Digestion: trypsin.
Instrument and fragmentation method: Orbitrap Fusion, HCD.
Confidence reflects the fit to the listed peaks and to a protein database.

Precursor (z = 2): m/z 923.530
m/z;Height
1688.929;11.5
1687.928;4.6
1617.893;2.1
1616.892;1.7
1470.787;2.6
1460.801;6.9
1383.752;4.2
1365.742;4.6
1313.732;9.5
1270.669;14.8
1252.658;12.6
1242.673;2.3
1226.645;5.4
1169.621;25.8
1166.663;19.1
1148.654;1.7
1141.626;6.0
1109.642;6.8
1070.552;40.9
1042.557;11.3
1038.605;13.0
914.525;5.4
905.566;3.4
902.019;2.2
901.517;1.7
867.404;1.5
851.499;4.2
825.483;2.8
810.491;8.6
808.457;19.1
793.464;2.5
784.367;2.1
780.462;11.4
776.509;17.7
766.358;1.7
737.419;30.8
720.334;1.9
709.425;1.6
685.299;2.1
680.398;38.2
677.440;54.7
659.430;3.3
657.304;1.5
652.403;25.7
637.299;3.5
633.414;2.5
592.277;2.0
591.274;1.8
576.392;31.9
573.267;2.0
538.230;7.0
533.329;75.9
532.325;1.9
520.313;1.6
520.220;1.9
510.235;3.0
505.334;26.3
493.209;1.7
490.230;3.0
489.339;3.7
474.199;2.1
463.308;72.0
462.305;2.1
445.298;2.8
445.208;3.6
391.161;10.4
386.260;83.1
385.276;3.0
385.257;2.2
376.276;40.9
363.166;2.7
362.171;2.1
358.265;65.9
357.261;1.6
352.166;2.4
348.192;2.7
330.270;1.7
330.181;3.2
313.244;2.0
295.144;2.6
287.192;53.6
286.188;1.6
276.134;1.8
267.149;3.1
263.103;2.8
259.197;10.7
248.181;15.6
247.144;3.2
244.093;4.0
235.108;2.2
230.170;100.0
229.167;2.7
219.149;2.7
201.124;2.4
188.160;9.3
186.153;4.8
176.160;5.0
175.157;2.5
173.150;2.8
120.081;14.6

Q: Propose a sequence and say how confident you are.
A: (tmt)-GVFFGADFVTISK(tmt)
Conf.: 99%
Alternative assignments: none in contention

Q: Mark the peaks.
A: 376.276: y(1) +K(tmt) | 463.308: y(2) +S | 576.392: y(3) +I | 677.440: y(4) +T | 776.509: y(5) +V | 1038.605: y(7) +DF | 1109.642: y(8) +A | 1166.663: y(9) +G | 1313.732: y(10) +F | 1460.801: y(11) +F | 287.192: b(1) +(tmt)-G | 386.260: b(2) +V | 533.329: b(3) +F | 680.398: b(4) +F | 737.419: b(5) +G | 808.457: b(6) +A | 1070.552: b(8) +DF | 1169.621: b(9) +V | 1270.669: b(10) +T | 1383.752: b(11) +I | 1470.787: b(12) +S | 445.298: y(2)-H2O | 659.430: y(4)-H2O | 905.566: y(6)-H2O | 1148.654: y(9)-H2O | 1252.658: b(10)-H2O | 1365.742: b(11)-H2O | 259.197: a(1) | 358.265: a(2) | 505.334: a(3) | 652.403: a(4) | 709.425: a(5) | 780.462: a(6) | 1042.557: a(8) | 1141.626: a(9) | 1242.673: a(10) | 914.525: p-H2O^2 | 201.124: int(VT) | 219.149: int(VF-CO) | 235.108: int(DF-CO) | 244.093: int(GAD) | 247.144: int(VF) | 263.103: int(DF) | 267.149: int(FF-CO) | 276.134: int(FGA) | 295.144: int(FF) | 330.181: int(FVT-H2O) | 348.192: int(FVT) | 352.166: int(FFG) | 362.171: int(DFV) | 391.161: int(FGAD) | 120.081: imm(F) | 230.170: tag ion

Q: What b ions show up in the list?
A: b1, b2, b3, b4, b5, b6, b8, b9, b10, b11 and b12.

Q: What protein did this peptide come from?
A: NFU1 iron-sulfur cluster scaffold homolog, mitochondrial (CG32500, Q8SY96), residues 120 to 132.

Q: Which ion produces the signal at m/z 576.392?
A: m/z 576.392 is assigned as y(3), that is, the last 3 residues (ISK), charge 1+.